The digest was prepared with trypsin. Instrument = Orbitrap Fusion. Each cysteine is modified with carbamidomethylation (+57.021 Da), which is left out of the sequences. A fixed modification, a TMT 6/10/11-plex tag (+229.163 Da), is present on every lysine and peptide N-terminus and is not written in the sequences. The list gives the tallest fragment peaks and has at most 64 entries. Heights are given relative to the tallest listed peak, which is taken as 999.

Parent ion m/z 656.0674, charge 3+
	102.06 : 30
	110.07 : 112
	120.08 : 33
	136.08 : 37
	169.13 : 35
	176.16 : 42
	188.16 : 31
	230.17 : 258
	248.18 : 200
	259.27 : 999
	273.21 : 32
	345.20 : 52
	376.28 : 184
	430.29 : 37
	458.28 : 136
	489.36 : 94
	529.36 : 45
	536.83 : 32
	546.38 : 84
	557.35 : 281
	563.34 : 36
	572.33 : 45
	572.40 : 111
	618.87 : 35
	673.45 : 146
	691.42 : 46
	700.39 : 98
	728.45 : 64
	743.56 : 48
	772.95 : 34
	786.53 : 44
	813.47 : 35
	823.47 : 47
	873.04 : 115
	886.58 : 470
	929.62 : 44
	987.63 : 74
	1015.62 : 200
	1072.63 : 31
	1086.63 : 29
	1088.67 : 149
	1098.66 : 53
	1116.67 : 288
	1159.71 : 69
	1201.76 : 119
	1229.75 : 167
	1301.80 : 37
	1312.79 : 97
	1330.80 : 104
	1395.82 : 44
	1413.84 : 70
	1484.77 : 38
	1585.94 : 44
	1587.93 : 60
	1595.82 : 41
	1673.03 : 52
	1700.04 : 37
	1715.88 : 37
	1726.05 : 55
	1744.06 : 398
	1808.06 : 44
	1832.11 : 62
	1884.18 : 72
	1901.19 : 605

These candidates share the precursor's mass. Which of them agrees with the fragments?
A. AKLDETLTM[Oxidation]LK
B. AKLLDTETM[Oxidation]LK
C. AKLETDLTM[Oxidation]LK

(A)

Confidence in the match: confident, 99%
Annotated peaks: b4 886.58; b6 1116.67; cleaved tag 230.17; b5 1015.62; y1 376.28; b7 1229.75; a6 1088.67; y4-CH4SO 673.45; a7 1201.76; y3-CH4SO 572.40; b8 1330.80; b8-H2O 1312.79; y2 489.36; a5 987.63; b9-CH4SO 1413.84; b6-H2O 1098.66; a3 743.56; y5-CH4SO 786.53; a1 273.21; immonium E 102.06